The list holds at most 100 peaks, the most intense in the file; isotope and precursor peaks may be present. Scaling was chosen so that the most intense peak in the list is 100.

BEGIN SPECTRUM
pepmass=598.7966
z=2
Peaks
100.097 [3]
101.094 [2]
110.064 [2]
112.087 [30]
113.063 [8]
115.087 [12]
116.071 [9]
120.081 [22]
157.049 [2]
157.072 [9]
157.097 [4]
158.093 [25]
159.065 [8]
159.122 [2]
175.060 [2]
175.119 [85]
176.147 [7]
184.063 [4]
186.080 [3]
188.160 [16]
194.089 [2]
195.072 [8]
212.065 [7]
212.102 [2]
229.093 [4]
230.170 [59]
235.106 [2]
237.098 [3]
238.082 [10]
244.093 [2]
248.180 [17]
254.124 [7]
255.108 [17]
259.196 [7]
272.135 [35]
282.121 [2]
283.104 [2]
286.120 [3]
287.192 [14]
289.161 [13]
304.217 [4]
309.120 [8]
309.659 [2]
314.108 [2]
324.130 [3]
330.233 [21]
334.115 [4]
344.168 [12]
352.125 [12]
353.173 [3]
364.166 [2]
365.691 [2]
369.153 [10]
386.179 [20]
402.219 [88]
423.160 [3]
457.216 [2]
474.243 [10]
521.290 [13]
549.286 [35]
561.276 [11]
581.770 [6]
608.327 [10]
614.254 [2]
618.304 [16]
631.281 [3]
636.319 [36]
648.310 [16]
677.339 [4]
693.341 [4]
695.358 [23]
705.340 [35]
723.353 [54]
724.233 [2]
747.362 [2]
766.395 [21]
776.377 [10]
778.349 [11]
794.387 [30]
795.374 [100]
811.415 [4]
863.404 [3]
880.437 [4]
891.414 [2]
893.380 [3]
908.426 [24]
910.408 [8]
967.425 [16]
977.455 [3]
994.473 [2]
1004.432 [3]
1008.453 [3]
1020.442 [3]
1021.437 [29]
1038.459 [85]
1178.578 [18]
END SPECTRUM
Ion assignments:
- 175.119: y1
- 289.161: y2
- 474.243: y4
- 561.276: y5
- 648.310: y6
- 795.374: y7
- 910.408: y8
- 287.192: b1
- 402.219: b2
- 549.286: b3
- 636.319: b4
- 723.353: b5
- 794.387: b6
- 908.426: b7
- 158.093: y1-NH3
- 272.135: y2-NH3
- 386.179: y3-NH3
- 457.216: y4-NH3
- 631.281: y6-NH3
- 778.349: y7-NH3
- 893.380: y8-NH3
- 618.304: b4-H2O
- 705.340: b5-H2O
- 776.377: b6-H2O
- 891.414: b7-NH3
- 259.196: a1
- 521.290: a3
- 608.327: a4
- 695.358: a5
- 766.395: a6
- 880.437: a7
- 229.093: int(NN)
- 235.106: int(FS)
- 112.087: R-NH3 immonium
- 120.081: F immonium
- 230.170: whole tag
Best candidate: (+229.16)-GDFSSANNR, 0.99
PTMs: a TMT 6/10/11-plex tag on the N-terminus; Calculated mass: 1195.5785 Da; Error: +0.2 ppm; Share of listed intensity explained: 66%; Bond coverage: 8 of 8; Source protein: Fibrinogen alpha chain (FGA, P02671); Protein positions: 115-123; Taxon: Homo sapiens; Neutral mass: 1195.579 Da; Residues the ladder does not order: none

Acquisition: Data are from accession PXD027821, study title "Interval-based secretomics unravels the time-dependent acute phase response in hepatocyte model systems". Sampled organism(s): Homo sapiens. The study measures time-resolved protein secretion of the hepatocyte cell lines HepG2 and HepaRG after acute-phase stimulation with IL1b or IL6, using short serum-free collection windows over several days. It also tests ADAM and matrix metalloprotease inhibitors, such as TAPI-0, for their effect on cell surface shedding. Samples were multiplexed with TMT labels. Recorded for this sample: material: secretome (cell culture supernatant). Protease: trypsin. The mass spectrometer was Q Exactive.